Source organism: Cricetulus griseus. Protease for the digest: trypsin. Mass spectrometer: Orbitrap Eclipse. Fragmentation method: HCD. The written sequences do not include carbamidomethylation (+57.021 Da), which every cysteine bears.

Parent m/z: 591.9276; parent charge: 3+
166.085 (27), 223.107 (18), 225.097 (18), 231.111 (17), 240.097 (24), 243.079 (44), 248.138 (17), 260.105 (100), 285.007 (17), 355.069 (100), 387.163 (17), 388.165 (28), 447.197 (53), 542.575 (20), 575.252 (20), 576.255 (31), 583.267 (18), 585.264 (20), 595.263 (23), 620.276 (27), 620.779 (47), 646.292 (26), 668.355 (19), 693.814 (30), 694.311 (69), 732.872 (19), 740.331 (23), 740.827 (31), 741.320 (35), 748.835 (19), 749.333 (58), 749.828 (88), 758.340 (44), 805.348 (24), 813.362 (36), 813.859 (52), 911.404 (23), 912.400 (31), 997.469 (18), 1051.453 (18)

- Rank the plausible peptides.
  MQQFAEQHQAQHSGF - 99%

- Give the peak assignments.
  166.09 -> y1, 223.11 -> y2, 447.20 -> y4, 575.25 -> y5, 646.29 -> y6, 911.40 -> y8, 620.28 -> y11^2+, 693.81 -> y12^2+, 260.11 -> b2, 388.17 -> b3, 748.84 -> y13-H2O^2+, 813.36 -> y14-NH3^2+, 243.08 -> b2-NH3, 225.10 -> int HS, 813.86 -> y14-NH3^2+ isotope